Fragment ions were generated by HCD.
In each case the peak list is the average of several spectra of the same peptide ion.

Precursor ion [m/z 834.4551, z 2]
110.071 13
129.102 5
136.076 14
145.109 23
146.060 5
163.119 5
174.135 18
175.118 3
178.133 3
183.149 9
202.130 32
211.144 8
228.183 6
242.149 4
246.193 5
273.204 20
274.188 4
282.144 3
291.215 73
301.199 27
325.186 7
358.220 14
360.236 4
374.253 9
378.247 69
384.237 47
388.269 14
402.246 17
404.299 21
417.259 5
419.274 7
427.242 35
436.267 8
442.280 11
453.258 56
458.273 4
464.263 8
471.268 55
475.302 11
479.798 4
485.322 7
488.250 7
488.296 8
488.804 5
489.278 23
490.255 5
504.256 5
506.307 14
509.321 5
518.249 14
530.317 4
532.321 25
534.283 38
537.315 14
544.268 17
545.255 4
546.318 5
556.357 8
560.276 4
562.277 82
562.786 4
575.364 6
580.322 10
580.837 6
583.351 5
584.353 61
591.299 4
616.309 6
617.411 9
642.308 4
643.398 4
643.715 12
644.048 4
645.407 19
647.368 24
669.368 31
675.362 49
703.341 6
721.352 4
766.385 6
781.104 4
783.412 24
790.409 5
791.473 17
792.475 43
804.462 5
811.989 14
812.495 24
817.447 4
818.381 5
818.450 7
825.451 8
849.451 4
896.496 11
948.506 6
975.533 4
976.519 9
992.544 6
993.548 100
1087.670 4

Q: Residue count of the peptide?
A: 12 residues in total.

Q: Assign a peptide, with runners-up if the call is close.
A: (itraq4)-GVTC(cam)IPLNYQSK(itraq4) - 99%

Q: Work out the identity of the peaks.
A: y1 = 291.215; y2 = 378.247; y3 = 506.307; y4 = 669.368; y5 = 783.412; y6 = 896.496; y7 = 993.548; b1 = 202.130; b2 = 301.199; b3 = 402.246; b4 = 562.277; b5 = 675.362; y1-NH3 = 274.188; y2-H2O = 360.236; y3-H2O = 488.296; y3-NH3 = 489.278; y5-NH3 = 766.385; y7-H2O = 975.533; y7-NH3 = 976.519; b3-H2O = 384.237; b4-H2O = 544.268; a1 = 174.135; a2 = 273.204; a3 = 374.253; a4 = 534.283; a5 = 647.368; parent-H2O(2+) = 825.451; internal IP-CO = 183.149; internal IP = 211.144; internal PLN = 325.186; internal PLNY = 488.250; internal PLNYQ = 616.309; internal PLNYQS = 703.341; imm(Y) = 136.076; tag ion = 145.109

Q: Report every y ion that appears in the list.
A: y1, y2, y3, y4, y5, y6 and y7.

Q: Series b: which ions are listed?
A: b1, b2, b3, b4 and b5.

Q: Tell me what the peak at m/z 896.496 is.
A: That peak, m/z 896.496, is y6: the last 6 residues (LNYQSK), charge 1+.